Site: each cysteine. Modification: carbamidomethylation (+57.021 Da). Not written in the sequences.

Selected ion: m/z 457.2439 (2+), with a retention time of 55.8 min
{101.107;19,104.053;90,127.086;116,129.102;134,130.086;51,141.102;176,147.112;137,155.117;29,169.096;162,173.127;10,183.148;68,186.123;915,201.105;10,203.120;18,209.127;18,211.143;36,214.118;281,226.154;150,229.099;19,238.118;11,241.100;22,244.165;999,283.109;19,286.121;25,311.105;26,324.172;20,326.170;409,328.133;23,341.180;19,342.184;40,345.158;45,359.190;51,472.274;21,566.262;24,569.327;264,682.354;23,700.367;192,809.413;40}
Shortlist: {"NVMPLDPK": "very strong, 99%"}
Formula: C40H68N10O12S
Precursor mass error: -0.7 ppm
Cleavages seen: 6 of 7
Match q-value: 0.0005
Observed mass: 912.473 Da
Stretches of unproven order: N1-V2
Identified fragments:
- y2, 244.165
- a2, 186.123
- int(PLD), 326.170
- b2, 214.118
- y5, 569.327
- y6, 700.367
- y2-H2O, 226.154
- y1, 147.112
- y1-H2O, 129.102
- M immonium, 104.053
- int(PL-CO), 183.148
- y1-NH3, 130.086
- y3, 359.190
- b3, 345.158
- int(MPL), 342.184
- int(PL), 211.143
- y6-H2O, 682.354
- b3-NH3, 328.133
- y4, 472.274
- y3-H2O, 341.180
- K immonium, 101.107
- int(MP), 229.099
- int(MP-CO), 201.105

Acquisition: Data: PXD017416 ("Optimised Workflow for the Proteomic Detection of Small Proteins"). The sample was taken from Bacillus subtilis subsp. subtilis str. 168. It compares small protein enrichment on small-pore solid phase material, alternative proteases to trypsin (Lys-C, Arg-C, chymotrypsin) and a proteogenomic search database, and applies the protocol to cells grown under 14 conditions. The sample: strain: 168 trp+; material: cells (intracellular proteins); extract: Lys-C digest; method: Q Exactive, HCD. Proteins were proteolysed with trypsin. Which fragmentation method? HCD.